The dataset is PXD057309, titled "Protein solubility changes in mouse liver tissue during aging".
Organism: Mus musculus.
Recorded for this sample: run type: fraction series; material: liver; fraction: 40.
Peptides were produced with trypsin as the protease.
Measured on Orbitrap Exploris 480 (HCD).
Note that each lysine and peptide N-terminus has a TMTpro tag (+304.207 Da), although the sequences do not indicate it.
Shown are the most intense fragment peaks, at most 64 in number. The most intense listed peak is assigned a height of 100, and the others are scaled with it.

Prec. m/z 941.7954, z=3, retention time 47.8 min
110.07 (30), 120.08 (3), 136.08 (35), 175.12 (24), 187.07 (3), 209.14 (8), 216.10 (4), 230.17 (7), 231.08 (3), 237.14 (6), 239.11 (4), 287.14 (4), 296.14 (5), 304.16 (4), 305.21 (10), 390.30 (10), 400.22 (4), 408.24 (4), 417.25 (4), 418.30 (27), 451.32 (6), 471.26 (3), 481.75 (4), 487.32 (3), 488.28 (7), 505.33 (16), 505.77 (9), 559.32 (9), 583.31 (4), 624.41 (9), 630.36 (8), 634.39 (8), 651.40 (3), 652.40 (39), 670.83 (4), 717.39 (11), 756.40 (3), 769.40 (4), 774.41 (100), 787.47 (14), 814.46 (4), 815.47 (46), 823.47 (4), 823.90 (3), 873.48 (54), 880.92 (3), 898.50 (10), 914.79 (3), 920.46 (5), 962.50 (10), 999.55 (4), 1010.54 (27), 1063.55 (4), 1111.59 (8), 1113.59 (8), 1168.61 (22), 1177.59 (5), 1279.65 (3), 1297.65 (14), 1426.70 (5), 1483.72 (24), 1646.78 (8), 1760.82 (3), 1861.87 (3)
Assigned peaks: {"110.07": "Imm-H", "120.08": "Imm-F", "136.08": "Imm-Y", "175.12": "y1", "187.07": "internal-GE", "209.14": "internal-HV-CO", "216.10": "internal-TN", "237.14": "internal-HV", "239.11": "internal-TH", "287.14": "y2-NH3", "296.14": "internal-GTH", "304.16": "y2", "305.21": "intact tag", "390.30": "a1", "400.22": "y3-NH3", "417.25": "y3", "418.30": "b1", "471.26": "y4-NH3", "487.32": "b2-H2O", "488.28": "y4", "505.33": "b2", "505.77": "y10^2", "559.32": "y5", "624.41": "a3", "630.36": "y6", "634.39": "b3-H2O", "652.40": "b3", "717.39": "y7", "756.40": "y8-H2O", "774.41": "y8", "787.47": "a4", "815.47": "b4", "823.90": "y16^2", "873.48": "y9", "880.92": "y17^2", "898.50": "b5-CH4SO", "920.46": "prec-CH4SO^3", "962.50": "b5", "999.55": "b6-CH4SO", "1010.54": "y10", "1063.55": "b6", "1111.59": "y11", "1113.59": "b7-CH4SO", "1168.61": "y12", "1177.59": "b7", "1279.65": "y13-H2O", "1297.65": "y13", "1426.70": "y14", "1483.72": "y15", "1646.78": "y16", "1760.82": "y17", "1861.87": "y18"}
First choice: ISFYM[Oxidation]TNYGEEGTHVGSAAALER, 99%
Mods: oxidation on M5 | Monoisotopic mass: 2822.3506 Da | Precursor mass error: +4.9 ppm | Explained intensity: 93% | Protein match: 2-oxoisovalerate dehydrogenase subunit alpha, mitochondrial (Bckdha, P50136) | Location: 125-147 | Order taken from the database: none